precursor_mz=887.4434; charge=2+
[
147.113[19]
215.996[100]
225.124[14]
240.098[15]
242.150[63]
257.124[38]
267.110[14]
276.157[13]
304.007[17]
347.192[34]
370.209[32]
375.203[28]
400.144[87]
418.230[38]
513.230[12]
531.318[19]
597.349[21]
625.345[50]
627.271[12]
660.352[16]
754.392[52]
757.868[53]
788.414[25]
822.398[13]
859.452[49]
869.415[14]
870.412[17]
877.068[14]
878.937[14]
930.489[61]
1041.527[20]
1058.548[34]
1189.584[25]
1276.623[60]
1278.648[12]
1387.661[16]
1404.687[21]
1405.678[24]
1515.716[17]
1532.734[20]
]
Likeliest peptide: LQQQSMQAAQELAAEK
How sure: 99%
Also possible: none found
PTMs: none | Elemental formula: C73H124N22O27S | Calculated monoisotopic mass: 1772.8727 Da | Precursor error: -0.3 ppm | Matched intensity: 59% | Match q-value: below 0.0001 | Taxon: Bos taurus | Observed mass: 1772.872 Da
Ions assigned:
242.150 b2
930.489 y9
1276.623 y12
757.868 y14-H2O^2+
859.452 y8
257.124 internal QQ
418.230 y4
347.192 y3
1058.548 y10
370.209 b3
788.414 y7
1189.584 y11
1404.687 y13
1041.527 y10-NH3
1532.734 y14
531.318 y5
147.113 y1
1515.716 y14-NH3
660.352 y6
1387.661 y13-NH3
225.124 b2-NH3
878.937 prec-NH3^2+
822.398 y15-NH3^2+
276.157 y2

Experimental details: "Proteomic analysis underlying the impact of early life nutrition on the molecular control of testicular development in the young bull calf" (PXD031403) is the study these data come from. The sample is from Bos taurus. Sample details: material: testes parenchyma. Digestion of the proteins employed trypsin. Fragmentation by HCD; spectra measured on Q Exactive.